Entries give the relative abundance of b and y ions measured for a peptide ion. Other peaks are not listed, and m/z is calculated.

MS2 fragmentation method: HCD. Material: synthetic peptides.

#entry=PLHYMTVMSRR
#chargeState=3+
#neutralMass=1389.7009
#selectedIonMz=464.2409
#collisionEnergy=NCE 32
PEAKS
175.12 → 32.0 (y1)
211.14 → 8.0 (b2)
275.15 → 2.0 (y4++)
324.68 → 2.0 (y5++)
331.22 → 2.0 (y2)
348.20 → 7.0 (b3)
375.21 → 6.0 (y6++)
418.25 → 4.0 (y3)
440.73 → 26.0 (y7++)
511.27 → 3.0 (b4)
522.26 → 100.0 (y8++)
549.29 → 7.0 (y4)
590.79 → 97.0 (y9++)
647.33 → 36.0 (y10++)
743.35 → 2.0 (b6)
749.41 → 5.0 (y6)
880.45 → 5.0 (y7)
1043.51 → 5.0 (y8)

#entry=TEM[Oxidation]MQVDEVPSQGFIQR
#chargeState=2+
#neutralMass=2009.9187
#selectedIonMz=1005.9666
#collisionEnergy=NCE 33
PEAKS
175.12 → 8.0 (y1)
231.10 → 4.0 (b2)
303.18 → 5.0 (y2)
378.13 → 18.0 (b3)
416.26 → 6.0 (y3)
509.17 → 4.0 (b4)
620.35 → 6.0 (y5)
637.23 → 7.0 (b5)
736.30 → 5.0 (b6)
835.44 → 2.0 (y7)
932.49 → 100.0 (y8)
980.37 → 2.0 (b8)
1031.56 → 17.0 (y9)
1160.61 → 10.0 (y10)
1275.63 → 26.0 (y11)
1374.70 → 12.0 (y12)
1502.76 → 2.0 (y13)
1633.80 → 2.0 (y14)

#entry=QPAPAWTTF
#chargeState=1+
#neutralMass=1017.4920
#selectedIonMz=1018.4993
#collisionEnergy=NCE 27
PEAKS
226.12 → 10.9 (b2)
267.13 → 9.1 (y2)
297.16 → 18.2 (b3)
465.25 → 7.3 (b5)
554.26 → 12.7 (y4)
651.32 → 18.2 (b6)
722.35 → 100.0 (y6)
752.37 → 12.7 (b7)
793.39 → 29.1 (y7)
853.42 → 12.7 (b8)
890.44 → 10.9 (y8)

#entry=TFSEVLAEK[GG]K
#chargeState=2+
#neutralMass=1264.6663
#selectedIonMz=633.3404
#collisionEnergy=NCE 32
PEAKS
147.11 → 5.0 (y1)
249.12 → 39.0 (b2)
336.16 → 10.0 (b3)
389.25 → 35.0 (y2)
401.25 → 2.0 (y6++)
465.20 → 12.0 (b4)
509.28 → 1.0 (y8++)
518.29 → 22.0 (y3)
564.27 → 5.0 (b5)
589.33 → 58.0 (y4)
702.41 → 74.0 (y5)
801.48 → 37.0 (y6)
930.53 → 20.0 (y7)
1017.56 → 100.0 (y8)
1164.63 → 2.0 (y9)

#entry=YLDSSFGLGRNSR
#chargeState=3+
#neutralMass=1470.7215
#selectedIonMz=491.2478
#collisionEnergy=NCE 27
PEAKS
277.15 → 5.0 (b2)
392.18 → 1.0 (b3)
453.75 → 2.0 (y8++)
497.26 → 3.0 (y9++)
540.78 → 20.0 (y10++)
598.29 → 100.0 (y11++)
654.84 → 24.0 (y12++)

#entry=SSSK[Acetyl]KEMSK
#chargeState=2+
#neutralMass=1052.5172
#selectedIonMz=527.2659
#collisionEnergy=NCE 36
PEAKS
147.11 → 100.0 (y1)
175.07 → 39.0 (b2)
234.14 → 52.0 (y2)
365.19 → 38.0 (y3)
396.72 → 9.0 (y6++)
440.23 → 79.0 (y7++)
483.75 → 53.0 (y8++)
494.23 → 30.0 (y4)
622.32 → 63.0 (y5)
689.35 → 16.0 (b6)
792.43 → 28.0 (y6)
820.39 → 12.0 (b7)
879.46 → 62.0 (y7)